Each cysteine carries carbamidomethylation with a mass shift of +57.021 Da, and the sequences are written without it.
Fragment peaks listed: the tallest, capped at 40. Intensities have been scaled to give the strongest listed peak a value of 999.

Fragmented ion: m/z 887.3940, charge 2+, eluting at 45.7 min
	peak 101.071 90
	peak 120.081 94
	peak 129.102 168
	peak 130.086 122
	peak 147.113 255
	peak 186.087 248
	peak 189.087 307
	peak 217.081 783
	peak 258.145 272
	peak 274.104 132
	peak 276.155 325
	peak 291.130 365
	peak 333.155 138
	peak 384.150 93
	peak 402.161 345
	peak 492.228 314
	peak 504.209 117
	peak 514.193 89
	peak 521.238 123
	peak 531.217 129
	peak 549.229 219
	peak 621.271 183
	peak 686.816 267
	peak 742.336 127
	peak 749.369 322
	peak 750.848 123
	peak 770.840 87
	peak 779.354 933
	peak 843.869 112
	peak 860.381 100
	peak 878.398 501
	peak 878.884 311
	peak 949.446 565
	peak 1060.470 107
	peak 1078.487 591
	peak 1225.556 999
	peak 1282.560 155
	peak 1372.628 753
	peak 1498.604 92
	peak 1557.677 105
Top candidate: SEGQFFEAEKESEEK (0.99)
PTMs: none; Chemical formula: C76H112N18O31; Mass error: -0.4 ppm; Intensity explained: 92%; Bonds covered: 13 of 14; Protein match: Large ribosomal subunit protein uL6 N-terminal domain-containing protein (AXG93_4421s1160, A0A176WI35); Position in protein: 171-185; Organism: Marchantia polymorpha; Observed mass: 1772.773 Da
What each peak is:
	peak 101.071 90 Imm-Q
	peak 120.081 94 Imm-F
	peak 129.102 168 y1-H2O
	peak 130.086 122 y1-NH3
	peak 147.113 255 y1
	peak 186.087 248 GQ internal
	peak 189.087 307 a2
	peak 217.081 783 b2
	peak 258.145 272 y2-H2O
	peak 274.104 132 b3
	peak 276.155 325 y2
	peak 291.130 365 ?
	peak 333.155 138 GQF internal
	peak 384.150 93 b4-H2O
	peak 402.161 345 b4
	peak 492.228 314 y4
	peak 504.209 117 ?
	peak 514.193 89 ?
	peak 521.238 123 a5
	peak 531.217 129 b5-H2O
	peak 549.229 219 b5
	peak 621.271 183 y5
	peak 686.816 267 y11^2
	peak 742.336 127 y12-NH3^2
	peak 749.369 322 y6
	peak 750.848 123 y12^2
	peak 770.840 87 y13-NH3^2
	peak 779.354 933 y13^2
	peak 843.869 112 y14^2
	peak 860.381 100 ?
	peak 878.398 501 y7
	peak 878.884 311 prec-NH3^2
	peak 949.446 565 y8
	peak 1060.470 107 y9-H2O
	peak 1078.487 591 y9
	peak 1225.556 999 y10
	peak 1282.560 155 b11
	peak 1372.628 753 y11
	peak 1498.604 92 ?
	peak 1557.677 105 ?

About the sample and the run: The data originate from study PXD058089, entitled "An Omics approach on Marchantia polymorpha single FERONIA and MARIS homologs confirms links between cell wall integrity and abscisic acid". In terms of species, the sample is from Marchantia polymorpha. Cleavage enzyme: trypsin. Tandem mass spectra were obtained on Q Exactive Plus by means of HCD fragmentation.